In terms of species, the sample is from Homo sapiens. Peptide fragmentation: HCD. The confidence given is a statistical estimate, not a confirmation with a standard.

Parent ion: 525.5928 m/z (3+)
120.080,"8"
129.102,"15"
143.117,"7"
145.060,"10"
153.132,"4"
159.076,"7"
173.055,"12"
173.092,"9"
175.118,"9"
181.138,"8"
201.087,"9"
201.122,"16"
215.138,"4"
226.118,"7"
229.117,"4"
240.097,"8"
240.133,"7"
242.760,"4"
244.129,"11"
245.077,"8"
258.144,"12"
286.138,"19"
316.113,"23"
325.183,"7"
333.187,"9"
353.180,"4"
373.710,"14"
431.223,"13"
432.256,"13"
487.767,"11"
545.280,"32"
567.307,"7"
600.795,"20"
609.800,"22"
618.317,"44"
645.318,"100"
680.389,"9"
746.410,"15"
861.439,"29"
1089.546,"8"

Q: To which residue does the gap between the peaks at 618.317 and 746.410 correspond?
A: The gap equals 128.093 and corresponds to lysine (K), which has a residue mass of 128.095.

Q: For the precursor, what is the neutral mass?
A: The calculation (m/z − 1.00728) × 3 returns 1573.757 Da.

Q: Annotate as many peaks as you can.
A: a_2+ at 145.06, internal SA at 159.08, b_2+ at 173.06, internal AE-CO at 173.09, y_1+ at 175.12, internal AE at 201.09, internal DI-CO at 201.12, internal DI at 229.12, internal DK at 244.13, internal ED at 245.08, a_3+ at 258.14, b_3+ at 286.14, internal AED at 316.11, y_3+ at 333.19, y_7++ at 373.71, y_8++ at 431.22, y_4+ at 432.26, y_9++ at 487.77, y_10++ at 545.28, y_11-H2O++ at 600.80, y_11++ at 609.80, y_6+ at 618.32, y_12++ at 645.32, y_7+ at 746.41, y_8+ at 861.44, y_10+ at 1089.55

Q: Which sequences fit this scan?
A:
- DGLAEDIDKGEVSAR	99%

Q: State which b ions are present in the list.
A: b2 and b3.

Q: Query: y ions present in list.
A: y1, y3, y4, y6, y7, y8, y9, y10, y11 and y12.

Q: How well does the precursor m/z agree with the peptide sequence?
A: The calculated m/z equals 525.5934; accordingly, the error equals -1.1 ppm.